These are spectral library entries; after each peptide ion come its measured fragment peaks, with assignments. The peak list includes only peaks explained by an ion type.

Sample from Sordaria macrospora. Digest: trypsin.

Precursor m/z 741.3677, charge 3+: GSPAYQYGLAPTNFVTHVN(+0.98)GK
BEGIN PEAKS
169.10 287 = internal PA
171.11 127 = internal GL
181.10 69 = internal PT-H2O
185.13 23 = internal LA
193.10 25 = internal YG-CO
199.11 38 = internal PT
204.13 242 = y2
216.10 40 = internal TN
221.09 123 = internal YG
224.10 103 = b3-H2O
237.13 58 = internal HV
242.11 90 = b3
242.15 46 = internal GLA
264.14 38 = internal YQ-CO
285.16 75 = a4
292.13 143 = internal YQ
295.14 119 = b4-H2O
313.15 156 = b4
319.16 334 = y3
332.16 130 = internal PAY
334.18 151 = internal YGL
338.18 26 = internal VTH
363.17 34 = internal AYQ
405.21 32 = internal YGLA
418.23 131 = y4
458.20 55 = b5-H2O
460.22 234 = internal PAYQ
462.24 40 = internal QYGL
476.21 38 = b5
555.29 214 = y5
559.28 30 = y10++
586.26 27 = b6-H2O
607.81 188 = y11++
623.28 89 = internal PAYQY
656.33 345 = y6
680.30 154 = internal PAYQYG
755.40 290 = y7
767.34 35 = b7
902.47 157 = y8
1016.51 203 = y9
1117.55 127 = y10
1196.60 64 = y11-H2O
1197.58 74 = y11-NH3
1214.62 1000 = y11
1285.66 313 = y12
1618.79 49 = y15
END PEAKS
Probability correct: 0.99

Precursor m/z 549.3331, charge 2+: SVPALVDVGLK
BEGIN PEAKS
84.08 37 = immonium K-NH3
86.10 71 = immonium L/I
129.10 74 = y1-H2O
130.09 44 = y1-NH3
147.11 135 = y1
159.11 754 = a2
169.10 726 = b2-H2O
187.11 201 = b2
260.20 35 = y2
282.18 222 = internal PAL
317.22 106 = y3
328.19 36 = internal LVD
337.19 13 = b4-H2O
381.25 59 = internal VPAL
385.21 30 = internal DVGL
416.29 426 = y4
450.27 33 = b5-H2O
456.28 765 = y9++
496.28 230 = internal PALVD
531.31 207 = y5
595.35 31 = internal PALVDV
630.38 418 = y6
743.47 1000 = y7
814.50 825 = y8
911.56 512 = y9
END PEAKS
Probability correct: 0.99

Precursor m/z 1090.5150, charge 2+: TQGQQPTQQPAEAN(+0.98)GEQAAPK
BEGIN PEAKS
186.09 50 = internal QG
226.15 21 = y2-H2O
230.11 163 = b2
244.17 219 = y2
257.13 45 = internal QQ
287.13 40 = b3
314.15 126 = internal QGQ
315.20 60 = y3
327.17 25 = internal QPT
386.24 36 = y4
397.18 16 = b4-H2O
398.17 15 = b4-NH3
415.19 141 = b4
442.20 18 = internal QGQQ
455.22 104 = internal QQPT
514.30 19 = y5
525.24 54 = b5-H2O
526.23 76 = b5-NH3
543.25 244 = b5
640.30 18 = b6
700.36 176 = y7
741.35 20 = b7
810.87 23 = y16-NH3++
815.38 75 = y8
819.39 14 = y16++
869.39 109 = y9-NH3
874.92 28 = y17-NH3++
886.43 199 = y9
980.43 114 = b9-NH3
997.45 108 = b9
1015.46 106 = y10
1086.50 27 = y11
1166.53 27 = y12-NH3
1183.56 1000 = y12
1294.60 197 = b12
1311.61 36 = y13
1422.63 28 = y14-NH3
1540.71 61 = y15
1620.76 85 = y16-NH3
1637.78 236 = y16
1765.86 22 = y17
END PEAKS
Probability correct: 0.99

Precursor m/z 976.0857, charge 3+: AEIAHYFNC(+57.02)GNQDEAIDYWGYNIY
BEGIN PEAKS
295.17 382 = y2
300.16 109 = internal AID
332.10 80 = internal NC(+57.02)G
335.13 370 = internal GYN
407.17 183 = internal YWG
448.22 397 = internal GYNI
460.16 76 = internal C(+57.02)GNQ
521.21 355 = internal WGYN
522.20 338 = internal DYWG
522.28 97 = b5
685.34 572 = b6
798.35 115 = y6-NH3
832.40 670 = b7
946.44 1000 = b8
1106.47 131 = b9
1163.49 379 = b10
1277.53 724 = b11
1520.60 339 = b13
1833.76 147 = b16
1948.79 138 = b17
2111.86 160 = b18
END PEAKS
Probability correct: 0.99

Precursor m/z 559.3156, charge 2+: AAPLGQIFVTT
BEGIN PEAKS
84.04 19 = immonium Q-NH3
86.10 259 = immonium L/I
102.06 113 = y1-H2O
115.09 242 = a2
120.07 713 = y1
120.08 483 = immonium F
143.08 145 = b2
203.10 694 = y2-H2O
221.11 1000 = y2
240.13 195 = b3
268.17 169 = internal PLG
299.17 197 = internal LGQ
302.17 56 = y3-H2O
320.18 37 = y3
325.22 35 = a4
348.19 108 = internal FVT
353.22 41 = b4
360.23 54 = internal IFV
396.22 693 = internal PLGQ
446.24 114 = internal GQIF
449.24 49 = y4-H2O
509.31 579 = internal PLGQI
521.27 26 = b6-NH3
538.30 209 = b6
580.34 43 = y5
623.39 39 = a7
651.38 213 = b7
656.38 509 = internal PLGQIF
781.43 40 = b8-NH3
798.45 71 = b8
END PEAKS
Probability correct: 0.99

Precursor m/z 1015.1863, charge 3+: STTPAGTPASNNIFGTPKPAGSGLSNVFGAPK
BEGIN PEAKS
226.12 237 = internal PAG
226.16 278 = y2-H2O
244.17 385 = y2
252.13 95 = internal TPA-H2O
270.14 54 = internal TPA
272.12 334 = b3-H2O
315.20 37 = y3
327.17 445 = internal TPAG
372.22 124 = y4
440.21 33 = b5-H2O
484.22 47 = internal PASNN
497.24 74 = b6-H2O
519.29 149 = y5
597.30 99 = internal PASNNI
598.28 256 = b7-H2O
616.29 83 = b7
618.36 35 = y6
819.43 51 = y8
1076.56 36 = y11
1130.61 76 = y23++
1133.60 126 = y12
1204.62 33 = y13
1205.65 69 = y25-H2O++
1206.13 205 = y25-NH3++
1214.65 892 = y25++
1256.65 87 = y26-NH3++
1265.17 72 = y26++
1283.68 170 = y14-H2O
1285.17 110 = y27-NH3++
1301.69 932 = y14
1329.19 92 = y28++
1329.68 196 = y28++ isotope
1526.84 778 = y16
1627.87 64 = y17
1684.91 150 = y18
1831.96 278 = y19
2568.31 101 = y27-H2O
2586.34 1000 = y27
2639.35 91 = y28-H2O
2736.40 276 = y29-H2O
2754.42 993 = y29
END PEAKS
Probability correct: 0.99